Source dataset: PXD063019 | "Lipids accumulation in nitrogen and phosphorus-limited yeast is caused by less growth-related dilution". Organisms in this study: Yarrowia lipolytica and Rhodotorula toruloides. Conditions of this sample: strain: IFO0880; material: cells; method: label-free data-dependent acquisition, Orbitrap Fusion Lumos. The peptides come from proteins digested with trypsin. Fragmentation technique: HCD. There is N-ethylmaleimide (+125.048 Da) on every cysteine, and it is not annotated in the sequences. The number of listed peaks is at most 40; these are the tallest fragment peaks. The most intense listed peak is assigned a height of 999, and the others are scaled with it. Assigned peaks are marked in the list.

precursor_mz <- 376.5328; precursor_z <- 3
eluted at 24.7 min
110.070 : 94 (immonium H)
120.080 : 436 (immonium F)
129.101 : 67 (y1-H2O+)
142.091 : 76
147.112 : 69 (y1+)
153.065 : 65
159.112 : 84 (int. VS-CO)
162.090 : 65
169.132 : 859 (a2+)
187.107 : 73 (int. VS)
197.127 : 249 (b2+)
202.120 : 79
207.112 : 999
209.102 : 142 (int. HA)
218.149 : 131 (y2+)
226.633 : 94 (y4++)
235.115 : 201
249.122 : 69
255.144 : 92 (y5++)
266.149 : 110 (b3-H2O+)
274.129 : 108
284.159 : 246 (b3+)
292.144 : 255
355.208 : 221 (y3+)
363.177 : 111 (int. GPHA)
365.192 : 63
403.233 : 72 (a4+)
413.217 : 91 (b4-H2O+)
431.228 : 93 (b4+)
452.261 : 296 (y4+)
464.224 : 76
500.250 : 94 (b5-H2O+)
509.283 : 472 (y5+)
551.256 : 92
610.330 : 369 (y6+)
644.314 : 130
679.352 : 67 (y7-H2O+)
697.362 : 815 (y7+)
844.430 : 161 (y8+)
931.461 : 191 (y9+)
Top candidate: PVSFSTGPHAK
Est. probability: 99%
Chemical formula: C51H78N14O15 | Calculated monoisotopic mass: 1126.5771 Da | Intensity explained: 72% | Cleavages seen: 9 of 10 | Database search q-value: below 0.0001 | Precursor neutral mass: 1126.577 Da